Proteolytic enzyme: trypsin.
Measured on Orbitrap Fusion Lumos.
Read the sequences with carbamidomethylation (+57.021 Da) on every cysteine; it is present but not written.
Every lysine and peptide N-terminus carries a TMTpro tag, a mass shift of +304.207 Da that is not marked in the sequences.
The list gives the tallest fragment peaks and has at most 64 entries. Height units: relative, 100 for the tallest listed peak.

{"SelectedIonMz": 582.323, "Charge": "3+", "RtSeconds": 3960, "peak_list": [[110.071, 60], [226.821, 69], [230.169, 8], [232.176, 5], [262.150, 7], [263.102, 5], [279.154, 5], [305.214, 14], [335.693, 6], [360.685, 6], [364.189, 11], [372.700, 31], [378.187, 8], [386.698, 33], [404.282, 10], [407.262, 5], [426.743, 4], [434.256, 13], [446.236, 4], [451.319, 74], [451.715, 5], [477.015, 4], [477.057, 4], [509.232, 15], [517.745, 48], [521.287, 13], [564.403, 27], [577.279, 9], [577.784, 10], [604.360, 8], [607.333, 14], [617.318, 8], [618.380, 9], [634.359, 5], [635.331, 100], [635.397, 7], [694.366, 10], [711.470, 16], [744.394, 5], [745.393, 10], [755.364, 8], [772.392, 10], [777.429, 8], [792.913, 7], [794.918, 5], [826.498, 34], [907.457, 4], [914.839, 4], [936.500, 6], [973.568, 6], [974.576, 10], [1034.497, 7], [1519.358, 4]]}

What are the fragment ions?
mz,ion
451.319,y1
564.403,y2
711.470,y3
826.498,y4
973.568,y5
434.256,b1
521.287,b2
635.331,b3
772.392,b4
386.698,b4^2
517.745,b6^2
617.318,b3-H2O
755.364,b4-NH3
378.187,b4-NH3^2
451.715,b5-NH3^2
509.232,b6-NH3^2
607.333,a3
744.394,a4
263.102,FD internal
110.071,immonium H
305.214,intact tag

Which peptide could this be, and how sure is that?
ESNHFDFLK 0.99

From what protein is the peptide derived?
protein-glutamate O-methyltransferase (cheR, Q6MHS2), residues 99 to 107.

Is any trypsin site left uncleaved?
No missed cleavages.

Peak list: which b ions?
b1, b2, b3, b4 and b6.

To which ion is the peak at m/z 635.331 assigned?
m/z 635.331 is b3: the first 3 residues (ESN), charge 1+.